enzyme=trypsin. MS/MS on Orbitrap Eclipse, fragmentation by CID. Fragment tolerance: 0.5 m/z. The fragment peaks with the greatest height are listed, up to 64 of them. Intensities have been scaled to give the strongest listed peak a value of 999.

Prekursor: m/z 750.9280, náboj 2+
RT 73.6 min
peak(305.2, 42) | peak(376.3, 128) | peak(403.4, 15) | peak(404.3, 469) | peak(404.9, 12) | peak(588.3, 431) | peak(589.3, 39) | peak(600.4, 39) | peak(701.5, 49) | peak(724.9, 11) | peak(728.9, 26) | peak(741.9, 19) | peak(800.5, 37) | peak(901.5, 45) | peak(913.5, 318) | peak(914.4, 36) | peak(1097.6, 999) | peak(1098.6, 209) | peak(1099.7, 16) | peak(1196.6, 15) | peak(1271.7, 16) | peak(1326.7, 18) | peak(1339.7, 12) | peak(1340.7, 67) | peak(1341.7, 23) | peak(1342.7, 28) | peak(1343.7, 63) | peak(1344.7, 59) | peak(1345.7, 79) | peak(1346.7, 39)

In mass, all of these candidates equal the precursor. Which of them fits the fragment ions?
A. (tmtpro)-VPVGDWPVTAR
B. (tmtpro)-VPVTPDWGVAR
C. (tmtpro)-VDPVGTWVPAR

B. The b and y ion matches total 6 for A, 10 for B and 4 for C.

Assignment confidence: 99%
Matched peaks:
376.3	a1
404.3	b1
588.3	y5
589.3	y5 isotope
600.4	b3
701.5	b4
800.5	y7
901.5	y8
913.5	b6
914.4	b6 isotope
1097.6	y10
1098.6	y10 isotope
1099.7	b7
1326.7	b10